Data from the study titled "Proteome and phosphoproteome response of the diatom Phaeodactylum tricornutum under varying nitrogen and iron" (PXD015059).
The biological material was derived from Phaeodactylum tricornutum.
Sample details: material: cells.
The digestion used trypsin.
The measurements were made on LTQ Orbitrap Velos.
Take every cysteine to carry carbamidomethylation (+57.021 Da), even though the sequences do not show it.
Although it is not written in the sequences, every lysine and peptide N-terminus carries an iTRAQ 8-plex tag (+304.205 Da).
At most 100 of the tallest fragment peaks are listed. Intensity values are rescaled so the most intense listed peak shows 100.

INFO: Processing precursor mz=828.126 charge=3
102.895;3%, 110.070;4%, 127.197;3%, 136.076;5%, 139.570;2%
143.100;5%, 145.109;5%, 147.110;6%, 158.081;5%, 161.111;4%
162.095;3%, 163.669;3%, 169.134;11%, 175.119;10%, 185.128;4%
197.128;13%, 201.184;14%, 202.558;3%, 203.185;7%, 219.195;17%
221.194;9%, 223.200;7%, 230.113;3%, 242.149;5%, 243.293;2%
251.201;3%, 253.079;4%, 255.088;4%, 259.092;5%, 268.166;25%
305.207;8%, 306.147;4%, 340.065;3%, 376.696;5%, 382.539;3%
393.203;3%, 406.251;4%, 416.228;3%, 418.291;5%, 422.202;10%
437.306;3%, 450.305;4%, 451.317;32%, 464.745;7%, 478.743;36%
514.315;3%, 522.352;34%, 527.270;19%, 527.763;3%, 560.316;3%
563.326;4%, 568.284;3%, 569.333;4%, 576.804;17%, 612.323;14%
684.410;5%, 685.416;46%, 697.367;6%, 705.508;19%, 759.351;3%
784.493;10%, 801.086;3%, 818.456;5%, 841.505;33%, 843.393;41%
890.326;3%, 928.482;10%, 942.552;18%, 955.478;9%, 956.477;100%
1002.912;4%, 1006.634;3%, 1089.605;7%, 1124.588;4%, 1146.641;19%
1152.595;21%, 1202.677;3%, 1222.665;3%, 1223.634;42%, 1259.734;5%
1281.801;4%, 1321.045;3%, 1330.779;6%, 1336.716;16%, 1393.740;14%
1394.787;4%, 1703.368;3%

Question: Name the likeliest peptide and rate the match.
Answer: TYCNLPVAIGFTGVYAK [99%]

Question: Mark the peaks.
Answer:
m/z 451.32: y1
m/z 522.35: y2
m/z 685.42: y3
m/z 841.51: y5
m/z 942.55: y6
m/z 1146.64: y8
m/z 1259.73: y9
m/z 843.39: b4
m/z 956.48: b5
m/z 1152.60: b7
m/z 1223.63: b8
m/z 1336.72: b9
m/z 1393.74: b10
m/z 928.48: a5
m/z 169.13: int PV-CO
m/z 185.13: int AI
m/z 197.13: int PV
m/z 242.15: int AIG
m/z 268.17: int PVA
m/z 136.08: Y immonium

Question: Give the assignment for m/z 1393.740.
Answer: The peak at m/z 1393.740 is assigned to b10, which represents the first 10 residues (TYCNLPVAIG), charge 1+.

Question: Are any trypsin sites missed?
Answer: Zero missed sites.